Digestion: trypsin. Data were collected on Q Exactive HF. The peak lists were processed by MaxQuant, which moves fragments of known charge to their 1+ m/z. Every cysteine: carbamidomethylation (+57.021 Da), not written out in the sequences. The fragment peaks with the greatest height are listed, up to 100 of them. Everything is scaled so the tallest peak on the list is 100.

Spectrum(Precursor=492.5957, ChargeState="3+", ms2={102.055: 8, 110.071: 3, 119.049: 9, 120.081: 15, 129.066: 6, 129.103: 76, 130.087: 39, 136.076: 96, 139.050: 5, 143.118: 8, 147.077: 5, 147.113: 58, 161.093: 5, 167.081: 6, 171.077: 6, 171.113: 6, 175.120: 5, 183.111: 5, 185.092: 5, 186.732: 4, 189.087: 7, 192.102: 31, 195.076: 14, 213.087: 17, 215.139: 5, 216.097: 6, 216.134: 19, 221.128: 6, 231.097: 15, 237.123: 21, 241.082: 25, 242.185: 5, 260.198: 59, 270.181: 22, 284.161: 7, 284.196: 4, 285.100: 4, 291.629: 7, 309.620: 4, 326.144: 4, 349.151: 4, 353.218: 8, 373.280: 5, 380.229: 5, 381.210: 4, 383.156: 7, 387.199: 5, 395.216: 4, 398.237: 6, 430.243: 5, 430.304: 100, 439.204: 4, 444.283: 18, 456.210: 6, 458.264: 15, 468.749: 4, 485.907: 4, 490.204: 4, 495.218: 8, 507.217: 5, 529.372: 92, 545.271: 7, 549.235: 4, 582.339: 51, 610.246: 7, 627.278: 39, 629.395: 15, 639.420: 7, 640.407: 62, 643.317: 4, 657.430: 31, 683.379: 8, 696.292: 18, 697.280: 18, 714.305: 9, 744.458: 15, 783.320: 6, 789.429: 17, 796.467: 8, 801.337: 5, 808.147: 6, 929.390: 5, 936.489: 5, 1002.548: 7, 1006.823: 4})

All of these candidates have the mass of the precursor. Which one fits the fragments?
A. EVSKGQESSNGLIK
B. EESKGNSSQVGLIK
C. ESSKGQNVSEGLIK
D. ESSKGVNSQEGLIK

Answer: B
The b and y ions that match come to 4 for A, 8 for B, 5 for C and 4 for D.

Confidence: 99%
Ion assignments:
  102.055 a1
  129.103 y1-H2O
  130.087 y1-NH3
  143.118 GL-CO internal
  147.113 y1
  171.113 GL internal
  216.097 SQ internal
  216.134 SK internal
  231.097 a2
  241.082 b2-H2O
  242.185 y2-H2O
  260.198 y2
  270.181 VGL internal
  284.196 GLI internal
  373.280 y3
  387.199 SKGN internal
  430.304 y4
  456.210 b4-H2O
  529.372 y5
  627.278 b6-H2O
  640.407 y6-NH3
  657.430 y6
  714.305 b7-H2O
  744.458 y7
  801.337 b8-H2O
  929.390 b9-H2O
  1002.548 y10